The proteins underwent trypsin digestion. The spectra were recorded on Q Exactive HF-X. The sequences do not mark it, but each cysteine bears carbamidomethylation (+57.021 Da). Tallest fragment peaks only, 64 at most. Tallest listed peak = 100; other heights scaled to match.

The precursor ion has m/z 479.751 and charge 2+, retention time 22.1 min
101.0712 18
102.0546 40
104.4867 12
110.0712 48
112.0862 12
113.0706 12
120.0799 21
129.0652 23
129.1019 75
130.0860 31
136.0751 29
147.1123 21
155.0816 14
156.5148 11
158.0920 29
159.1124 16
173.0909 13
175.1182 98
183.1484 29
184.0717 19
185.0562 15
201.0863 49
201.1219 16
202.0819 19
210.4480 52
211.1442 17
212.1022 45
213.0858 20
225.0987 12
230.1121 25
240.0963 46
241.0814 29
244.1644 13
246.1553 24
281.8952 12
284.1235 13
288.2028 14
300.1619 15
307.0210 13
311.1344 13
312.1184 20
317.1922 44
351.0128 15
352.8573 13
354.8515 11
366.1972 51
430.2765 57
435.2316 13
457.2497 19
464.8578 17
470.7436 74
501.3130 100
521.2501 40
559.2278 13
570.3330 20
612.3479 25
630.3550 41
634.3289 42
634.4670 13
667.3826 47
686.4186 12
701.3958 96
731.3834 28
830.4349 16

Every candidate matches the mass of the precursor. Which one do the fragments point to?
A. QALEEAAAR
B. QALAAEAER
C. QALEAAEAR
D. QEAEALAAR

D - QEAEALAAR. Matches (b and y ions) = 4 for A, 2 for B, 3 for C and 8 for D.

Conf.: 99%
Peak labels: 101.0712 (a1), 102.0546 (imm(E)), 112.0862 (imm(R-NH3)), 158.0920 (y1-NH3), 173.0909 (int(EA-CO)), 175.1182 (y1), 201.0863 (int(EA)), 230.1121 (a2), 240.0963 (b2-H2O), 241.0814 (b2-NH3), 246.1553 (y2), 300.1619 (y3-NH3), 311.1344 (b3-H2O), 312.1184 (b3-NH3), 317.1922 (y3), 430.2765 (y4), 470.7436 (prec-H2O++), 501.3130 (y5), 612.3479 (y6-H2O), 630.3550 (y6), 701.3958 (y7), 830.4349 (y8)